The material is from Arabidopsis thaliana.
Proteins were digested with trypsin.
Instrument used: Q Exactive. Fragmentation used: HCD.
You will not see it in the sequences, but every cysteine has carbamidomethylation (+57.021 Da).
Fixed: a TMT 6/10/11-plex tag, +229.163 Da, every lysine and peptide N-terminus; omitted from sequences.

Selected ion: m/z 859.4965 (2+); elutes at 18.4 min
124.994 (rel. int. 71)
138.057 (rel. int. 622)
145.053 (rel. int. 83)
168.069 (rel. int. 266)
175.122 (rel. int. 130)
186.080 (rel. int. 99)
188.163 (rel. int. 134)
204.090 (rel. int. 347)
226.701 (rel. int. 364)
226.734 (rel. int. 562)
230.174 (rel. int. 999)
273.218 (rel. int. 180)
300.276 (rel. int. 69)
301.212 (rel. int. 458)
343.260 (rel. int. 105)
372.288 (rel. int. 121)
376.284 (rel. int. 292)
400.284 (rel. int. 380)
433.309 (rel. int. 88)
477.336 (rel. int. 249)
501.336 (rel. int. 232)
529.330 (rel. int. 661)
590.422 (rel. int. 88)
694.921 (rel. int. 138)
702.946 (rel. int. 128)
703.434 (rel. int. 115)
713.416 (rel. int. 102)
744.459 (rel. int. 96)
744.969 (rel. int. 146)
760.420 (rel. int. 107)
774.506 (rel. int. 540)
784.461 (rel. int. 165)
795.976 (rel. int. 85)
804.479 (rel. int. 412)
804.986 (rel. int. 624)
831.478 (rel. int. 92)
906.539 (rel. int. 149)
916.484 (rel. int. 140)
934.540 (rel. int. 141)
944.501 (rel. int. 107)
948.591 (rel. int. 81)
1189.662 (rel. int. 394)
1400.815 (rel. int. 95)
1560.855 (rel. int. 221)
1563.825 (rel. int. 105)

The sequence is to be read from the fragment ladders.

Precursor (2+) at m/z 859.4965: neutral mass 1716.978 Da.

Reading from the C-terminal end, the y series starts at water plus a proton (19.018):
y1 376.284: +357.266 = K(+229.16)
y2 477.336: +101.052 = T
y3 590.422: +113.086 = L/I
y5 774.506: +184.084 = a gap, perhaps P + S
y6 934.540: +160.034 = C(+57.02)
y? 1189.662: +255.122 = a gap, left open
Last y -> MH+ (whole peptide): 528.32 = a gap, perhaps L/I + W, after taking off the terminal +229.16

b-ion ladder, read starting at the N-terminus, from a single proton (1.007):
b1 301.212: +300.205 = A with the terminal +229.16
b2 400.284: +99.072 = V
b3 529.330: +129.046 = E
b5 713.416: +184.086 = a gap, perhaps P + S
b6 784.461: +71.045 = A
b7 944.501: +160.040 = C(+57.02)

What the steps support is AVE<184.086>AC<184.084>LTK; they leave the rest open. Leu and Ile weigh the same, so both are written L.

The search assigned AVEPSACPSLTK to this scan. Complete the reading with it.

184.086 Da is PS, whose residues add up to 184.085.
184.084 Da is PS, whose residues add up to 184.085.
Whole peptide: calculated 1716.949 Da, measured 1716.978.

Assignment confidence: confident
Labelled peaks:
230.174 tag ion
529.330 b(3)
774.506 y(5)
301.212 b(1)
1189.662 y(9)
400.284 b(2)
376.284 y(1)
477.336 y(2)
501.336 a(3)
273.218 a(1)
784.461 b(6)
934.540 y(6)
916.484 a(7)
372.288 a(2)
944.501 b(7)
713.416 b(5)
590.422 y(3)